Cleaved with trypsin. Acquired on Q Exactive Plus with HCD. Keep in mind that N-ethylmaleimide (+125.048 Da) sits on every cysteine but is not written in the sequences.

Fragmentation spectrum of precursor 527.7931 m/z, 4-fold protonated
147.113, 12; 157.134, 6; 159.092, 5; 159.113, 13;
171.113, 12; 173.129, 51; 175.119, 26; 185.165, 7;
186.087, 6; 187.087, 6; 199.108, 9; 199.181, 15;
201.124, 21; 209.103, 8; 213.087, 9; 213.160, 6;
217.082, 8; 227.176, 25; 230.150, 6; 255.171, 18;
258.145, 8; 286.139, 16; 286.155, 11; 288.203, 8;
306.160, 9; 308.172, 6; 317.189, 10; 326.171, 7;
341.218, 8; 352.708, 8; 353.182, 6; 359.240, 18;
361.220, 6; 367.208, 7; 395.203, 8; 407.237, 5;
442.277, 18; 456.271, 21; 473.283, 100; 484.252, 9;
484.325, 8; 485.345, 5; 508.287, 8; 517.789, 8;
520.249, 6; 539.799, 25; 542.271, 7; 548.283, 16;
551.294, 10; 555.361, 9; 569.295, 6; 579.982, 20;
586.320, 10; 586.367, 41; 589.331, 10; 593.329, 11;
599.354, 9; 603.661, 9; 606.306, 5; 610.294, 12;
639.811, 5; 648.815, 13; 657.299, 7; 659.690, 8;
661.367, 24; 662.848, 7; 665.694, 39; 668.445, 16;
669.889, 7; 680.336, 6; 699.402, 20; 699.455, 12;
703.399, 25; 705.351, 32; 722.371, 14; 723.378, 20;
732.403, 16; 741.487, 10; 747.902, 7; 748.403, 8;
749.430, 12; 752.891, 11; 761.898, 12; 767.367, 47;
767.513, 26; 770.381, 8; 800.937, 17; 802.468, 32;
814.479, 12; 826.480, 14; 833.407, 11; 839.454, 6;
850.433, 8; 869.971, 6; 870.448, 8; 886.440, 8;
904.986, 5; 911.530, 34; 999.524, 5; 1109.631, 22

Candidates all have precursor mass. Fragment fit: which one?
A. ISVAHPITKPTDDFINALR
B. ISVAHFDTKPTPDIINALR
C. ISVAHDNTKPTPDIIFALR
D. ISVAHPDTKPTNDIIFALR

Candidate B.

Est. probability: 0.99
Interpreted peaks:
175.119  y1
288.203  y2
359.240  y3
473.283  y4
586.367  y5
699.455  y6
814.479  y7
911.530  y8
456.271  y8^2
1109.631  y10
669.889  y12^2
800.937  y14^2
579.982  y15^3
904.986  y16^2
603.661  y16^3
665.694  y18^3
201.124  b2
508.287  b5
770.381  b7
999.524  b9
705.351  b13^2
761.898  b14^2
752.891  b14-18^2
173.129  a2
171.113  int VA
186.087  int NA
199.108  int PT
199.181  int II-28
209.103  int AH
213.087  int PD
217.082  int DT
227.176  int II
230.150  int TK
258.145  int SVA
308.172  int VAH
326.171  int PDI
341.218  int IIN
395.203  int SVAH
Likely co-fragmented peptide: DGIVLLPVAR/2 at m/z 526.83, with b3 286.139, y4 442.277, y5 555.361, y6 668.445, y7 767.513